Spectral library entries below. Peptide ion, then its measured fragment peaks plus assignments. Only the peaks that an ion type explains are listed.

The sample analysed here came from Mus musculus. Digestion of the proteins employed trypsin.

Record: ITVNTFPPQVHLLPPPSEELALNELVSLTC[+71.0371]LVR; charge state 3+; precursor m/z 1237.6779
120.081	104 immonium F
175.119	334 y1
197.128	130 b2-H2O
215.139	123 b2
216.098	89 internal NT
296.197	129 b3-H2O
297.155	89 internal TVN-H2O
315.166	84 internal TVN
323.170	102 y5-NH3^2+
357.178	96 internal LNE
387.273	83 y3
422.239	136 internal PPQV
508.239	86 internal PPPSE
511.288	115 b5-H2O
561.318	252 y4
637.278	224 internal PPPSEE
658.359	206 b6-H2O
662.365	385 y5
676.364	102 b6
775.452	271 y6
862.480	999 y7
961.549	699 y8
1074.631	459 y9
1077.576	332 y19^2+
1117.591	108 y20-NH3^2+
1126.103	820 y20^2+
1203.666	303 y10
1234.659	86 b11
1317.719	693 y11
1347.742	240 b12
1430.801	362 y12
1442.800	102 b13-H2O
1460.828	674 b13
1501.835	263 y13
1518.336	195 y27^2+
2251.184	149 y20
Estimated confidence: probable, 90%